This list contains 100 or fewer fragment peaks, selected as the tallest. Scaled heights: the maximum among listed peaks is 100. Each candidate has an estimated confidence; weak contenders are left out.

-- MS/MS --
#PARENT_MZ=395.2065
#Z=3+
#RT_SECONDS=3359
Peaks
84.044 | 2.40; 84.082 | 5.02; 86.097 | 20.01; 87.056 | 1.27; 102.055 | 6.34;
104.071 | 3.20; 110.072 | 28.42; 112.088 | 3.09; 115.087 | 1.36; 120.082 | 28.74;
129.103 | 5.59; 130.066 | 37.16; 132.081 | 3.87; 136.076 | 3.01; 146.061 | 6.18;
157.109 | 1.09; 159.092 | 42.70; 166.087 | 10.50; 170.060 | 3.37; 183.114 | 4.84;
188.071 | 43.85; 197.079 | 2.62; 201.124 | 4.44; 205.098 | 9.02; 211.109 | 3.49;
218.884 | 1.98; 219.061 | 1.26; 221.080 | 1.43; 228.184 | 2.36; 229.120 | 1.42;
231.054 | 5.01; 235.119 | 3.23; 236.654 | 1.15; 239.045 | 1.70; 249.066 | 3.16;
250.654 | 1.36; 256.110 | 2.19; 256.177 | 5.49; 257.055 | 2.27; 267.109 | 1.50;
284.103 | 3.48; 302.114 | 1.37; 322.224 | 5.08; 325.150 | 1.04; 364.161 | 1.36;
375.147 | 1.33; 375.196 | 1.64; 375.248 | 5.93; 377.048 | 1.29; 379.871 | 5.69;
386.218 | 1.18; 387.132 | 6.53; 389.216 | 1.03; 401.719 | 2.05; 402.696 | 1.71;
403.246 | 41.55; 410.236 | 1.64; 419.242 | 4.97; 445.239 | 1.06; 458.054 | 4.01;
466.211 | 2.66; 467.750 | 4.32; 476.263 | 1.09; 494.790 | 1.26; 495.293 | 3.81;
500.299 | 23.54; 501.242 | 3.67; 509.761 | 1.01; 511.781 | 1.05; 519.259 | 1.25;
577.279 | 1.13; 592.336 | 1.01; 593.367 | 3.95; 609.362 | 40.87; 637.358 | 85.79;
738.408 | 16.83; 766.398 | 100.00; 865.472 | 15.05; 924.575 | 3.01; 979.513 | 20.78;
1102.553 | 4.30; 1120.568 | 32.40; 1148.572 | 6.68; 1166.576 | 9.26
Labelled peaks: 205.10 y1 +W, 256.18 b2 +RV, 403.25 b3 +F, 500.30 b4 +P, 250.65 b4(2+), 637.36 b5 +H, 766.40 b6 +E, 865.47 b7 +V, 979.51 b8 +N, 302.11 y2-17, 386.22 b3-17, 228.18 a2, 375.25 a3, 609.36 a5, 738.41 a6, 201.12 int EV-28, 211.11 int EV-18, 229.12 int EV, 235.12 int PH, 267.11 int HE, 364.16 int PHE, 84.04 imm. E-18, 87.06 imm. N, 102.06 imm. E, 110.07 imm. H, 112.09 imm. R-17, 120.08 imm. F, 159.09 imm. W
Peptide: RVFPHEVNW - 99%
Calculated mass: 1182.5934 Da; Backbone bonds with an ion: 7 of 8; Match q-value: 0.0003; Protein: General transcription factor 3C polypeptide 1 (GTF3C1, Q12789); Organism: Homo sapiens; Stretches of unproven order: R1-V2

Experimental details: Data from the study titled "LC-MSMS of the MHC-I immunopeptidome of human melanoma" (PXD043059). The sample comes from Homo sapiens. Experimental condition: extract: MHC class I immunoprecipitated peptides. The spectra come from peptides that were not subjected to protease digestion. Tandem mass spectra were obtained on orbitrap.